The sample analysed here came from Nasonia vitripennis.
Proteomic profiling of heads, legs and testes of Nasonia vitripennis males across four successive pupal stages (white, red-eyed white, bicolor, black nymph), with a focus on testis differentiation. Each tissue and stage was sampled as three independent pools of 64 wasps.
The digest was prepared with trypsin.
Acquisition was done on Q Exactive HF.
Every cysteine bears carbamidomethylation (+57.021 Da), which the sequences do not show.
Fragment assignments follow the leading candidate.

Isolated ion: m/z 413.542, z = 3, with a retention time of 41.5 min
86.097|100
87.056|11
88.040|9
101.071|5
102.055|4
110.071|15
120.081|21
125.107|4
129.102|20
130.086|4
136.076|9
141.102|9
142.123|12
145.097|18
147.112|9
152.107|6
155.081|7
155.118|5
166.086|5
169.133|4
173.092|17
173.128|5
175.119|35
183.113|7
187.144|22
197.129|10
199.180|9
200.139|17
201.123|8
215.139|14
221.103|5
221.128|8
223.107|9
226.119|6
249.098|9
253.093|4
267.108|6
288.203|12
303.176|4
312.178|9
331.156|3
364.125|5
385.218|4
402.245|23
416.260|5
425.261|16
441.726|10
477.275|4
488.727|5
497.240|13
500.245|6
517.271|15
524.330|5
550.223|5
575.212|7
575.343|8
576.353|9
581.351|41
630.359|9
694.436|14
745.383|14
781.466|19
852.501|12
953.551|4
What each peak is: y(1) +R 175.119, y(2) +I 288.203, y(3) +N 402.245, y(4) +D 517.271, y(5) +L 630.359, y(6) +D 745.383, y(7)^2+ +H 441.726, y(3)-NH3 385.218, y(4)-NH3 500.245, y(8)-H2O^2+ 497.240, a(1) 87.056, a(2) 200.139, imm. L/I 86.097, imm. D 88.040, imm. E 102.055, imm. H 110.071
Proposed peptides:
- NLEHDLDNIR	99%
Modifications: none
Molecular formula: C51H83N17O19
Intensity explained: 40%
Cleavages seen: 7 of 9
Another precursor seems to contribute: LTATASLGVIHR (3+, m/z 413.58): b(2) 215.139, y(2) 312.178, y(3) 425.261, y(4) 524.330, y(5) 581.351, y(6) 694.436, y(7) 781.466, y(8) 852.501, y(9) 953.551